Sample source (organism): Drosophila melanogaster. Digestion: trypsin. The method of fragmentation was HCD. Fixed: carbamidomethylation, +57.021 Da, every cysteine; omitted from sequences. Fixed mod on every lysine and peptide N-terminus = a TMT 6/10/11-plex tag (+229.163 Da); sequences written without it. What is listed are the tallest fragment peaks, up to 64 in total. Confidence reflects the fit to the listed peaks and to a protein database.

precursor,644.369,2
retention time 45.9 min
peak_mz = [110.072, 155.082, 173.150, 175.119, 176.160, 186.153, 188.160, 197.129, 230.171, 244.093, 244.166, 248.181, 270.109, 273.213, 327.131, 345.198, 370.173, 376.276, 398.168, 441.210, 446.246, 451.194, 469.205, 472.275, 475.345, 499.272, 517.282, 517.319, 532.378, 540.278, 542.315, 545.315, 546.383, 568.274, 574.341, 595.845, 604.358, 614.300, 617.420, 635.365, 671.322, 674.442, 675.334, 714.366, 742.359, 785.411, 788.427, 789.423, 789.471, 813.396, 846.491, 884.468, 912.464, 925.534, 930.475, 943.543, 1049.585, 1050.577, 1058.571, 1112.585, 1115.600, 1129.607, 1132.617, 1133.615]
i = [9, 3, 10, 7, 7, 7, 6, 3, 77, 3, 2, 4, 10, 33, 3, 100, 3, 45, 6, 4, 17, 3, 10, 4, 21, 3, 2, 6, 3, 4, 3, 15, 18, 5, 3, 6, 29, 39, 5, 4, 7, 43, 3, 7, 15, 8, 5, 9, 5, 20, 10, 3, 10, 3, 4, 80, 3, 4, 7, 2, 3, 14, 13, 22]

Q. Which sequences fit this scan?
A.
#1 DPGDGAAVK (confident)

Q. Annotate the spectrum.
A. y1 at 376.276, y2 at 475.345, y3 at 546.383, y4 at 617.420, y5 at 674.442, y6 at 789.471, y7 at 846.491, y8 at 943.543, y8^2 at 472.275, b1 at 345.198, b3 at 499.272, b4 at 614.300, b5 at 671.322, b6 at 742.359, b7 at 813.396, b8 at 912.464, y8-H2O at 925.534, a6 at 714.366, a8 at 884.468, parent-H2O^2 at 635.365, int. PG at 155.082, int. DGA at 244.093, int. PGD at 270.109, int. PGDG at 327.131, int. PGDGA at 398.168, int. PGDGAA at 469.205, whole tag at 230.171

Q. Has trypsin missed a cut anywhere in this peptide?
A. Missed cleavages: none.

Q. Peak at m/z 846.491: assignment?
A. The peak at m/z 846.491 belongs to y7, i.e. the last 7 residues (GDGAAVK), charge 1+.

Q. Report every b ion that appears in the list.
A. b1, b3, b4, b5, b6, b7 and b8.